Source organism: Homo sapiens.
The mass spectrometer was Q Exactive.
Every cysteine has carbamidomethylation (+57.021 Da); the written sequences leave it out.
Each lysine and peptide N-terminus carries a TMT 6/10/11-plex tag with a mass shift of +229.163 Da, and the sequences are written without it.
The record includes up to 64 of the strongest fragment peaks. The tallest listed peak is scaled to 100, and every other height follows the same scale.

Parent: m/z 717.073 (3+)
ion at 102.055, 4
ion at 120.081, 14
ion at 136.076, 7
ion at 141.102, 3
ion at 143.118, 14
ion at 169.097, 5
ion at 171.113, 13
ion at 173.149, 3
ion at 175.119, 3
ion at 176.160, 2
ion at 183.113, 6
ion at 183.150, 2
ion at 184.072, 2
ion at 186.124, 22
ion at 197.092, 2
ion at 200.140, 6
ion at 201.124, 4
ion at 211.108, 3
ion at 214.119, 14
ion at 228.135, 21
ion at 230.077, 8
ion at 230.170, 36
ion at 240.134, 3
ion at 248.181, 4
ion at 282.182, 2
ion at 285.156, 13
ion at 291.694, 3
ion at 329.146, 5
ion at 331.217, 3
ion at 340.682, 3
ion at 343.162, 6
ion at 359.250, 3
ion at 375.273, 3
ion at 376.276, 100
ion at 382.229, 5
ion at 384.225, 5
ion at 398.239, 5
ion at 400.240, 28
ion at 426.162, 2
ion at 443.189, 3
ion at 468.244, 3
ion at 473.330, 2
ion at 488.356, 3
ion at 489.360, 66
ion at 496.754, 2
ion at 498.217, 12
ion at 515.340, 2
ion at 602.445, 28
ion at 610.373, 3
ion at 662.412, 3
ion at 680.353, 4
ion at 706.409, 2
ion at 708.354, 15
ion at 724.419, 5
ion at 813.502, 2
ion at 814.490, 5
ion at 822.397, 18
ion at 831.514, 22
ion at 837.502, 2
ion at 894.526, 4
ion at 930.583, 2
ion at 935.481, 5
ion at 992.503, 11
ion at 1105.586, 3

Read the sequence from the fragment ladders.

The neutral mass of the precursor (m/z 717.073, 3+) is 2148.197 Da.

y-ion series, C-terminus onward, starting at 19.018 (water plus a proton):
y1 376.276: +357.258 = K(+229.16)
y2 489.360: +113.084 = L/I
y3 602.445: +113.085 = L/I
y5 831.514: +229.069 = maybe D + N; order not shown
y6 930.583: +99.069 = V
Going from the last y ion to the whole peptide (MH+): 1218.62 = a gap that this step does not resolve

b-ion ladder, read starting at the N-terminus, from a single proton (1.007):
b1 331.217: +330.210 = T with the terminal +229.16
b2 498.217: +167.000 = S(+79.97)
b4 708.354: +210.137 = maybe L/I + P; order not shown
b5 822.397: +114.043 = N
b6 935.481: +113.084 = L/I
b7 992.503: +57.022 = G
b8 1105.586: +113.083 = L/I

The complement of y 930.583 lies 114.04 from b 1105.586: N

Together the steps give TS[Phospho][210.137 Da]NLGLNV[229.069 Da]LLK, with each open stretch written as its mass. Any L could be I.

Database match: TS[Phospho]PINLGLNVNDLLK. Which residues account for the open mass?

PI weighs 210.137, for the gap of 210.137.
ND weighs 229.070, for the gap of 229.069.
Total: 2148.196 Da calculated, 2148.197 Da from the precursor.

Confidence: 0.99
Peaks accounted for: y1 (376.28), y2 (489.36), tag ion (230.17), b2-H3PO4 (400.24), y3 (602.45), int(NV-CO) (186.12), y5 (831.51), int(IN) (228.14), b5 (822.40), b4 (708.35), int(NV) (214.12), int(LG-CO) (143.12), int(NLG) (285.16), int(LG) (171.11), b2 (498.22), b7 (992.50), int(ND) (230.08), int(IN-CO) (200.14), int(NDL) (343.16), b5-H3PO4 (724.42), y5-NH3 (814.49), int(VND) (329.15), b6 (935.48), int(INLG) (398.24), int(GLNV) (384.23), a4 (680.35), b7-H3PO4 (894.53), b1 (331.22), b4-H3PO4 (610.37), int(NVND) (443.19), b8 (1105.59), b6-H3PO4 (837.50), y6 (930.58), y5-H2O (813.50)